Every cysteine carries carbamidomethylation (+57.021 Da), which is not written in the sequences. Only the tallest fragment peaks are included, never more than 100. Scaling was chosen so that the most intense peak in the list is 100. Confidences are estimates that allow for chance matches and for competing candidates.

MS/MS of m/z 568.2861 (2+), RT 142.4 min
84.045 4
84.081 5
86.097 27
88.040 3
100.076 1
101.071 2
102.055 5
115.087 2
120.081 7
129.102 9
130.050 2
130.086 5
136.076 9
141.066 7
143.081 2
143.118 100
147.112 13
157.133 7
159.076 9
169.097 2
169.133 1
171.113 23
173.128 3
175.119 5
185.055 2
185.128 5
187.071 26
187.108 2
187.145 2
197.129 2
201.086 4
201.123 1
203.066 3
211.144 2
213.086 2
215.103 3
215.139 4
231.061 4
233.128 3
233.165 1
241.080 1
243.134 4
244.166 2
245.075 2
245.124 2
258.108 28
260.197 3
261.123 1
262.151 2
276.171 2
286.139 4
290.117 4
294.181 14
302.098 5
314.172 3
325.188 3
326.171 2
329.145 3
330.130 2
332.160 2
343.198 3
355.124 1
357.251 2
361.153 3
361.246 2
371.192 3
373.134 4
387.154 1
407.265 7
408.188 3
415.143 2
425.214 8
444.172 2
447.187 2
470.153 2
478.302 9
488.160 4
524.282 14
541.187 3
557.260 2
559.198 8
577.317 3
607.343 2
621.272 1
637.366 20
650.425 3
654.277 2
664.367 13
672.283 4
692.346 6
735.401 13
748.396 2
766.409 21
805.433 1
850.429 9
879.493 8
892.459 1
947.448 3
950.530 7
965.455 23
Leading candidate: AVDDAGEALFK [very strong]
Precursor error: +1.7 ppm; Intensity explained: 65%; Backbone bonds with an ion: 9 of 10; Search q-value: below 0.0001; From protein: MICOS complex subunit MIC60 (immt, Q6PFS4); Location: 293-303; Protein's organism: Danio rerio; Stretches of unproven order: A1-V2
Peaks accounted for: 147.112 [y(1)]; 294.181 [y(2)]; 407.265 [y(3)]; 478.302 [y(4)]; 607.343 [y(5)]; 664.367 [y(6)]; 735.401 [y(7)]; 850.429 [y(8)]; 965.455 [y(9)]; 171.113 [b(2)]; 286.139 [b(3)]; 129.102 [y(1)-H2O]; 130.086 [y(1)-NH3]; 276.171 [y(2)-H2O]; 947.448 [y(9)-H2O]; 143.118 [a(2)]; 157.133 [internal-AL-CO]; 159.076 [internal-DA-CO]; 185.128 [internal-AL]; 187.071 [internal-DA]; 187.108 [internal-VD-CO]; 201.086 [internal-EA]; 203.066 [internal-DD-CO]; 215.103 [internal-VD]; 231.061 [internal-DD]; 258.108 [internal-AGE]; 302.098 [internal-DDA]; 314.172 [internal-EAL]; 329.145 [internal-AGEA]; 330.130 [internal-VDD]; 371.192 [internal-GEAL]; 373.134 [internal-DAGE]; 84.045 [imm(E-H2O)]; 84.081 [imm(K-NH3)]; 86.097 [imm(L/I)]; 88.040 [imm(D)]; 102.055 [imm(E)]; 120.081 [imm(F)]

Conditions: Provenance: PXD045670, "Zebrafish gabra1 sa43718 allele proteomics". Organism: Danio rerio. Sample details: material: whole brain homogenate. Proteolytic enzyme: trypsin. The measurements were made on Q Exactive.